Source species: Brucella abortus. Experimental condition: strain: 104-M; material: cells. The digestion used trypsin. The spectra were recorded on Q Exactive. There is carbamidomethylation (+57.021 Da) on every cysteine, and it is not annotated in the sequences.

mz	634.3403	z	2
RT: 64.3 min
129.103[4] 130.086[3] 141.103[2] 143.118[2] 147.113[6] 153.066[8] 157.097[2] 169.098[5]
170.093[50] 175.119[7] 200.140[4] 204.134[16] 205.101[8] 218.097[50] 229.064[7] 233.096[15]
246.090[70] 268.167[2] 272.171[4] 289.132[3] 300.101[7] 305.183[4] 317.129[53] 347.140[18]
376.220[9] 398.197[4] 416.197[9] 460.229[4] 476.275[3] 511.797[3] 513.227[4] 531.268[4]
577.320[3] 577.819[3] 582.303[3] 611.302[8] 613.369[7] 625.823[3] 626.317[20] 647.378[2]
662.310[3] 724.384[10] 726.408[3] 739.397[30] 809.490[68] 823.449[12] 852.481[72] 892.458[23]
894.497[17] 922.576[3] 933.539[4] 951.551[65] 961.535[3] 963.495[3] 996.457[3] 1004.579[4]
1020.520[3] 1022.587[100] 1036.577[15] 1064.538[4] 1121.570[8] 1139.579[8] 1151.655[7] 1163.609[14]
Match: NMAVLILDATGK plus a sodium ion in place of a proton (+21.982 Da), site not determined
Confidence in the match: 0.90
Protein match: DNA-directed RNA polymerase subunit beta' (rpoC, Q57CP9)
Location: 975-986
Taxon: Brucella abortus
Precursor neutral mass: 1266.666 Da
Annotation: 129.10 [y1-H2O+], 130.09 [y1-NH3+], 147.11 [y1+], 204.13 [y2+], 218.10 [a2+], 229.06 [b2-NH3+], 246.09 [b2+], 289.13 [a3+], 300.10 [b3-NH3+], 305.18 [y3+], 317.13 [b3+], 376.22 [y4+], 416.20 [b4+], 476.28 [y9++], 511.80 [y10++], 513.23 [y5+], 577.32 [y11++], 577.82 [y11++ M+1], 625.82 [prec-NH3++], 626.32 [y6+], 739.40 [y7+], 852.48 [y8+], 892.46 [b8+], 933.54 [y9-H2O+], 951.55 [y9+], 963.50 [b9+], 1004.58 [y10-H2O+], 1022.59 [y10+], 1064.54 [b10+], 1121.57 [b11+]